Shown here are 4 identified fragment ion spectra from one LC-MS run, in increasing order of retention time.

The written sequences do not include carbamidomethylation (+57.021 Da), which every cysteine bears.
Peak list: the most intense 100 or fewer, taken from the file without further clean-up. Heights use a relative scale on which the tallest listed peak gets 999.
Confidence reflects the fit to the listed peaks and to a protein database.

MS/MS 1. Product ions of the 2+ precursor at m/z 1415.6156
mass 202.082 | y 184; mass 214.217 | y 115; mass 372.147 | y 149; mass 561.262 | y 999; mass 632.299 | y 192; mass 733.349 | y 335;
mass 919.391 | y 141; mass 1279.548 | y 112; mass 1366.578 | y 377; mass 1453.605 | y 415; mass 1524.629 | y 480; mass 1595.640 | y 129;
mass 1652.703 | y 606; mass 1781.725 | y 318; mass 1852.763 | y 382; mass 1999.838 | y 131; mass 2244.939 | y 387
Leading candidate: NSSTPVGSTFAEGAASSSSGEGETAPSSDR, strong
Formula: C112H176N34O52
Theoretical neutral mass: 2829.2173 Da
Share of listed intensity explained: 93%
Precursor neutral mass: 2829.217 Da
Annotation:
- 561.26: y5
- 632.30: y6
- 733.35: y7
- 1279.55: y13
- 1366.58: y14
- 1453.61: y15
- 1524.63: y16
- 1652.70: y18
- 1781.73: y19
- 1852.76: y20
- 1999.84: y21
- 2244.94: y24
- 202.08: b2
- 372.15: b4-H2O

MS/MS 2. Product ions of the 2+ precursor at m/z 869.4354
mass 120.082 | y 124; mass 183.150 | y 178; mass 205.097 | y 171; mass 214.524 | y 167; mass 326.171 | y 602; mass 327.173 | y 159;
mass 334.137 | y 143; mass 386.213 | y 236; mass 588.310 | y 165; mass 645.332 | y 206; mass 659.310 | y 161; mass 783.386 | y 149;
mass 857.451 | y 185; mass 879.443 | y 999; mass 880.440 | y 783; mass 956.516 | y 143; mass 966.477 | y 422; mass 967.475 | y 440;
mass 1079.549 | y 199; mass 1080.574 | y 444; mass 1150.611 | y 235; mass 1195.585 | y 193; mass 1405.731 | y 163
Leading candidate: FGEPLDLSPHGPATSGR, strong; or FGEPIDLSPHGPATSGR, very weak
The sequence fits with Ile and with Leu.
Formula: C76H116N22O25
Theoretical neutral mass: 1736.8482 Da
Share of listed intensity explained: 66%
Precursor neutral mass: 1736.856 Da
Annotation under the best match:
- 588.31: y6
- 645.33: y7
- 879.44: y9
- 966.48: y10
- 205.10: b2
- 334.14: b3
- 659.31: b6
- 326.17: internal PLD
- 120.08: imm. F
- 327.17: internal PLD iso1
- 880.44: y9 iso1
- 967.48: y10 iso1

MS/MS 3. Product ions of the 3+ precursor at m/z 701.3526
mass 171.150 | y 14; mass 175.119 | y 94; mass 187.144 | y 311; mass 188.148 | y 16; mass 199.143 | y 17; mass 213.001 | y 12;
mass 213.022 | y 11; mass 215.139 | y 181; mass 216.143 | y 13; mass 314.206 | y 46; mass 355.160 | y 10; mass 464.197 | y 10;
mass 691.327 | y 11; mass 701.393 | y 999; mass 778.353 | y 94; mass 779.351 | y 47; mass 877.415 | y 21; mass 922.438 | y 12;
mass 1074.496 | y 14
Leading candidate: TLVVVSHDLNM(+15.99)VSNLCER, strong
Formula: C87H148N26O30S2
Theoretical neutral mass: 2101.0296 Da
Share of listed intensity explained: 46%
Precursor neutral mass: 2101.036 Da
Annotation:
- 175.12: y1
- 464.20: y3
- 691.33: y5
- 778.35: y6
- 877.42: y7
- 215.14: b2
- 314.21: b3
- 1074.50: y9-CH4SO
- 187.14: a2
- 171.15: internal VV-CO
- 199.14: internal VV
- 188.15: a2 iso1
- 216.14: b2 iso1
- 779.35: y6 iso1

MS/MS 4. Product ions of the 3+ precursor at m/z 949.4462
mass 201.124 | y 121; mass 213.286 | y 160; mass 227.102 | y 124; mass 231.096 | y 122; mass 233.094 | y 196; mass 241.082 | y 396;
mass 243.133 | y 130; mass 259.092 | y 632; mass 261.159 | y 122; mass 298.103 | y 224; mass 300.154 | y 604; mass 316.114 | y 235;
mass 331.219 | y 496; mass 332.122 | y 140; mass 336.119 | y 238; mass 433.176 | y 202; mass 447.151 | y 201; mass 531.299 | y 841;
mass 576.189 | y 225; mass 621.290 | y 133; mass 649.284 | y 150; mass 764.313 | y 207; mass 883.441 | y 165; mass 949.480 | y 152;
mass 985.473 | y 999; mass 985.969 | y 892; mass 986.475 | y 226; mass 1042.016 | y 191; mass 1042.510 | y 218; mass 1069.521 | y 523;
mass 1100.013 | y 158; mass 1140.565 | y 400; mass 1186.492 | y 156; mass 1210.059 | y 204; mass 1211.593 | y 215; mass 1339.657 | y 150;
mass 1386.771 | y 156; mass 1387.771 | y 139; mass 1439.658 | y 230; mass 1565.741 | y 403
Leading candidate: GIEEGYDLPPEAENNVWSLSDAERR, strong
Formula: C122H184N34O45
Theoretical neutral mass: 2845.3155 Da
Share of listed intensity explained: 49%
Precursor neutral mass: 2845.317 Da
Annotation:
- 331.22: y2
- 531.30: y4
- 985.47: y17^2
- 1042.02: y18^2
- 300.15: b3
- 649.28: b6
- 764.31: b7
- 621.29: a6
- 298.10: internal EEG-H2O
- 316.11: internal EEG
- 336.12: internal GYD
- 985.97: y17^2 iso1
- 986.48: y17^2 iso2
- 1042.51: y18^2 iso1

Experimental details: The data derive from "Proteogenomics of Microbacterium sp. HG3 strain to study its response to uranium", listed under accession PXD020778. Sample origin: Microbacterium sp. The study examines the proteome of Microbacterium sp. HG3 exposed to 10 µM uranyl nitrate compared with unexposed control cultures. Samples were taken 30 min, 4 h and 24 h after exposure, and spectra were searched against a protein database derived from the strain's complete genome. Experimental condition: strain: HG3. Proteins were proteolysed with trypsin. Acquired on Q Exactive HF.